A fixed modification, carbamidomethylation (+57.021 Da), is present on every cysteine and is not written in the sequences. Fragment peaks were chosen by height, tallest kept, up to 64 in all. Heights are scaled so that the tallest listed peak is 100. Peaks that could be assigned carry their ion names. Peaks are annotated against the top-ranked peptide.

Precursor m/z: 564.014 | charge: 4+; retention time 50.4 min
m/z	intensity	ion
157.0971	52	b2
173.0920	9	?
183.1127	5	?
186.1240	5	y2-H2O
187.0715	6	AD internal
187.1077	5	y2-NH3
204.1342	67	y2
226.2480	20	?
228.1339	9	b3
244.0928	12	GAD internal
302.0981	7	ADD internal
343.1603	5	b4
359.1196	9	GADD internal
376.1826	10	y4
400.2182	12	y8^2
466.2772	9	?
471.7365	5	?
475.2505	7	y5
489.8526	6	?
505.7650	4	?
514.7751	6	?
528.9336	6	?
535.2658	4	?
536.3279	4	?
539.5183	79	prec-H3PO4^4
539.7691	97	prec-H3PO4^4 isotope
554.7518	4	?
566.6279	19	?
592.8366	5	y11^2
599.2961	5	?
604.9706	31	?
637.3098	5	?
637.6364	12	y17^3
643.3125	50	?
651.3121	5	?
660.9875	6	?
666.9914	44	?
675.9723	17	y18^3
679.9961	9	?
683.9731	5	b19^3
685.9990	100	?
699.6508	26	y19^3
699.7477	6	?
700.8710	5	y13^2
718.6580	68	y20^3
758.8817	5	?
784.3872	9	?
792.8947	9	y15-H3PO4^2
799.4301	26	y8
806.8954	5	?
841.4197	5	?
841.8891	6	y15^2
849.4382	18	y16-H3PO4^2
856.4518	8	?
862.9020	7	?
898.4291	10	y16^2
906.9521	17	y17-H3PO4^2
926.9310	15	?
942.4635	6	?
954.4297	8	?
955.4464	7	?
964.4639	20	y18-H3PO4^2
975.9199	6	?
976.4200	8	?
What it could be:
* VGADDLS(ph)DSEKEKPNLVGDGK - 90%
* VGADDLSDS(ph)EKEKPNLVGDGK - 10%
Modified residues: phosphorylation on S7
Chemical formula: C90H150N25O40P
Monoisotopic mass: 2252.0210 Da
Bond coverage: 12 of 20
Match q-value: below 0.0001
Measured neutral mass: 2252.027 Da
Residues whose order the peaks leave open: S7-D8, S9-E10, K11-K13, P14-L16, G18-D19, G20-K21

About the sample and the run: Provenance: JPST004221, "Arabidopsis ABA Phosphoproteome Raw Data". The sample originates from Arabidopsis thaliana. Recorded for this sample: strain: Col-0; genotype: wild type; material: root; treatment: abscisic acid (ABA); dose: 50 µM; time: 0 min; extract: phosphopeptide enrichment (HAMMOC). Digestion: trypsin. The peptide ions were fragmented by HCD; the mass spectrometer was Q Exactive.